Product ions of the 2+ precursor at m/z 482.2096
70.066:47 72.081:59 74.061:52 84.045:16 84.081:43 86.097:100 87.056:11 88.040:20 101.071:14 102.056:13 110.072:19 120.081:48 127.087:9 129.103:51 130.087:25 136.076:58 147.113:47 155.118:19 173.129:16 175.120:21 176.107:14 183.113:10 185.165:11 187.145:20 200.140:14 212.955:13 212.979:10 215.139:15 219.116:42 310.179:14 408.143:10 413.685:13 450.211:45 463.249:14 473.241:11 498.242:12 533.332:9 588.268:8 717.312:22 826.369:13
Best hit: M(+15.99)VEDYYK
Est. probability: 99%
Other candidates: none in contention
Modifications: oxidation on M1
Molecular formula: C43H62N8O15S
Calculated mass: 962.4055 Da
Precursor mass error: -0.9 ppm
Bonds covered: 5 of 6
Protein: Plexin-B2 (PLXNB2, G3X755)
Residues: 1851-1857
Protein's organism: Bos taurus
Precursor neutral mass: 962.405 Da
Ions assigned:
y1 +K 147.113
y2 +Y 310.179
y3 +Y 473.241
y4 +D 588.268
y5 +E 717.312
y1-H2O 129.103
y1-NH3 130.087
b2-CH4SO 183.113
a2 219.116
prec-CH4SO^2 450.211
internal EDY 408.143
imm(V) 72.081
imm(E-H2O) 84.045
imm(K-NH3) 84.081
imm(D) 88.040
imm(E) 102.056
imm(Y) 136.076

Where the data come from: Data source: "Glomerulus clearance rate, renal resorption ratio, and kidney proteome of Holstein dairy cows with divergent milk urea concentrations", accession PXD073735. The material is from Bos taurus. Sample details: strain: German Holstein; material: kidney cortex and medulla; medium: total mixed ration, 15% crude protein. Digestion of the proteins employed trypsin. Instrument: Q Exactive HF.